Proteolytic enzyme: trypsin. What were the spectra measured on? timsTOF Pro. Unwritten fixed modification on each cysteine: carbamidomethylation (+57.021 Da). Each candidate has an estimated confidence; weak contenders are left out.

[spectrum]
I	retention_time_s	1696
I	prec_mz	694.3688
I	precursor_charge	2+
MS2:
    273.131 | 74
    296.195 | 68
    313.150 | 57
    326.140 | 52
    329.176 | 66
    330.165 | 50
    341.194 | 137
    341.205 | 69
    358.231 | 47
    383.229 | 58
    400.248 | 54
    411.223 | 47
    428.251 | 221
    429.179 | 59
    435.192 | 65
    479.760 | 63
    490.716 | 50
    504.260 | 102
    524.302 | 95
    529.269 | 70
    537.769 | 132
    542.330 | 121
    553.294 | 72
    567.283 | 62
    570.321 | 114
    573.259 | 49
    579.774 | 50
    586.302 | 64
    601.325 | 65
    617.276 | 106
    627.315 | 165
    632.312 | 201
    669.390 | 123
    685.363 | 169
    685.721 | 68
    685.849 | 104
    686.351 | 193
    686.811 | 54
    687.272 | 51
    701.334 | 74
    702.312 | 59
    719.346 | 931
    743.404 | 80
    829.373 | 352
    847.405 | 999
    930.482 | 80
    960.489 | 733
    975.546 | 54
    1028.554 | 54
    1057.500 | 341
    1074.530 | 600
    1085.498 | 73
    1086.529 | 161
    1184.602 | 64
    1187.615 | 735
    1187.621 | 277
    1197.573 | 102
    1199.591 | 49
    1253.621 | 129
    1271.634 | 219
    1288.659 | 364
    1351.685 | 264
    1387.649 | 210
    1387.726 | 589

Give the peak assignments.
b3-H2O	296.195
y3	341.194
b4-NH3	411.223
b4	428.251
y4	504.260
b5-NH3	524.302
y9²⁺	537.769
y5	632.312
b6	669.390
precursor-H2O²⁺	685.363
precursor-NH3²⁺	685.849
y6-H2O	701.334
y6-NH3	702.312
y6	719.346
y7	847.405
y8	960.489
y9-NH3	1057.500
y9	1074.530
b10	1184.602
y10	1187.615
y11-NH3	1271.634
y11	1288.659
precursor	1387.726

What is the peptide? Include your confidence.
VTLNLQSQYHGK
Chance of being right: 0.99
Other possibilities: none found

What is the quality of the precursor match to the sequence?
A theoretical m/z of 694.3701 puts the error at -1.8 ppm.

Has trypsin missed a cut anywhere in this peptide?
None were missed.